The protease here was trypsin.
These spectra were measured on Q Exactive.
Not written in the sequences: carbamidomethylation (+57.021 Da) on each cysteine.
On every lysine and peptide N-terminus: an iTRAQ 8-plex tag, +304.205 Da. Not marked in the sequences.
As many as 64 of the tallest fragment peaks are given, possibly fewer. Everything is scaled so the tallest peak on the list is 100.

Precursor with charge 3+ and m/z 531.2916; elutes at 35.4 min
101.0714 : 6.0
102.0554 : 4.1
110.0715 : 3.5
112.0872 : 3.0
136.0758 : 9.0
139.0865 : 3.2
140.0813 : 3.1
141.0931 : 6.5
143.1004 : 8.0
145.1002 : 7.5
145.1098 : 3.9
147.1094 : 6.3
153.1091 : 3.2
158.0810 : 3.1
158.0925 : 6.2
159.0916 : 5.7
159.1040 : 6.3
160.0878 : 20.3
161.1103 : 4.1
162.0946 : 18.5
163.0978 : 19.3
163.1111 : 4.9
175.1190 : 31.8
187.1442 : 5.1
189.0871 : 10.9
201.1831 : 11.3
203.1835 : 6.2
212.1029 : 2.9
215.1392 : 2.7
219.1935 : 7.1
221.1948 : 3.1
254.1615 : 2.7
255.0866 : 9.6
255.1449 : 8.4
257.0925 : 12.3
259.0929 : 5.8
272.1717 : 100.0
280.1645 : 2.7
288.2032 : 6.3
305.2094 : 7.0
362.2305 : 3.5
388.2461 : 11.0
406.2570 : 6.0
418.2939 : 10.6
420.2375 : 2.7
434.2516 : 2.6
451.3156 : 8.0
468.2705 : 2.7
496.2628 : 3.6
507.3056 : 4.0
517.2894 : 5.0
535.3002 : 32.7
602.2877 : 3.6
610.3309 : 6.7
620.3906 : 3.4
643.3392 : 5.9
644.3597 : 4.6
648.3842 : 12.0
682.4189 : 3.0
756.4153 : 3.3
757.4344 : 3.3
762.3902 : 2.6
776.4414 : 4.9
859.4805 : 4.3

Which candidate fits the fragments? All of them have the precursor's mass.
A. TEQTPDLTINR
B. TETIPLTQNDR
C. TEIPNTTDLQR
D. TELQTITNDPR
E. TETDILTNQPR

Answer: D, TELQTITNDPR. The counts of b and y ions that match are 3 for A, 3 for B, 5 for C, 7 for D and 4 for E.

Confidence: 0.99
What each peak is: 175.1190: y1, 272.1717: y2, 602.2877: y5, 406.2570: b1, 535.3002: b2, 648.3842: b3, 776.4414: b4, 158.0925: y1-NH3, 254.1615: y2-H2O, 255.1449: y2-NH3, 517.2894: b2-H2O, 859.4805: b5-H2O, 507.3056: a2, 620.3906: a3, 187.1442: int TI-CO, 215.1392: int TI, 101.0714: Imm-Q, 102.0554: Imm-E, 112.0872: Imm-R-NH3, 305.2094: cleaved tag